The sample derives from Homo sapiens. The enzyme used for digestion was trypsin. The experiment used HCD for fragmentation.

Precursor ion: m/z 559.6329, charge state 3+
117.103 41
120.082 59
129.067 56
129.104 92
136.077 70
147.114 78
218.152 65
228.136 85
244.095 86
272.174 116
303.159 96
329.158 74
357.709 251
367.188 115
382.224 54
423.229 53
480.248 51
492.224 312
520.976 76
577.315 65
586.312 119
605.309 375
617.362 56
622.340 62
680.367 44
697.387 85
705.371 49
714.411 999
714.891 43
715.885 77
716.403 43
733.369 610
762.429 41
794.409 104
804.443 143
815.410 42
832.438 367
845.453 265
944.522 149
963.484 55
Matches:
- RGDYLQVMPQRWK	near certain
Elemental formula: C75H117N23O19S
Precursor mass error: +9.0 ppm
Matched intensity: 81%
Protein's organism: Homo sapiens
Observed mass: 1675.877 Da
Fragment assignments: y1-H2O 129.104; Imm-Y 136.077; y1 147.114; int. QV 228.136; b5^2+ 303.159; b3 329.158; y5^2+ 357.709; b6^2+ 367.188; int. PQR 382.224; y6^2+ 423.229; b4 492.224; a5 577.315; b5 605.309; y4 617.362; y5-NH3 697.387; a6 705.371; y5 714.411; b6 733.369; a7 804.443; b7-NH3 815.410; b7 832.438; y6 845.453; y7 944.522; b8 963.484